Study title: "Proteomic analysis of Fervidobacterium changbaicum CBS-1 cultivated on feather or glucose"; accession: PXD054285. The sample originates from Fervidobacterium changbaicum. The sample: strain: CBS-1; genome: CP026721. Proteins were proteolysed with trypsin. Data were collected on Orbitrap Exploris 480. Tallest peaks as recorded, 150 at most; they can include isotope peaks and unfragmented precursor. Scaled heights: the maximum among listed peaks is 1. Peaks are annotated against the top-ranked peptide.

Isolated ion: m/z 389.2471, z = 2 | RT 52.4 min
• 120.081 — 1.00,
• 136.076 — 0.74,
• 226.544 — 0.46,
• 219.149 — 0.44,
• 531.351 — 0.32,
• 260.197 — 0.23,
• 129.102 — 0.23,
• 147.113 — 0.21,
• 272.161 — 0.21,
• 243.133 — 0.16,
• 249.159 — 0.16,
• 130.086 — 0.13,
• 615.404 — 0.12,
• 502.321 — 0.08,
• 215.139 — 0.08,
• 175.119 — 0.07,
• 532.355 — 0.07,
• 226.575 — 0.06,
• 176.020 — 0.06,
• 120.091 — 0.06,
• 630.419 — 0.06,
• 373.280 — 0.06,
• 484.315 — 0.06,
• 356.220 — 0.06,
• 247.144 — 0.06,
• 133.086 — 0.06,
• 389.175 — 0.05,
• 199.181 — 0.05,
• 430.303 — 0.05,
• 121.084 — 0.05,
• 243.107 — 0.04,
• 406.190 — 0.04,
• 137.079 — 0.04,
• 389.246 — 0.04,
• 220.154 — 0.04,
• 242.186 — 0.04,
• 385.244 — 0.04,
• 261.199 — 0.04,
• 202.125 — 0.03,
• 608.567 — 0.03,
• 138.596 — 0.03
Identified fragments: imm. F = 120.081, imm. F 13C = 121.084, y1-18 = 129.102, y1-17 = 130.086, y1 = 147.113, a2 = 219.149, a2 13C = 220.154, y2-18 = 242.186, b2 = 247.144, y2 = 260.197, y2 13C = 261.199, internal TGL = 272.161, y3 = 373.280, internal TGLI = 385.244, precursor^2 = 389.246, y4 = 430.303, y5 = 531.351, y5 13C = 532.355, y6 = 630.419
Putative IDs:
1. FVTGLIK, probability 0.80
2. FVTGLLK, probability 0.20
The sequence fits with Ile and with Leu.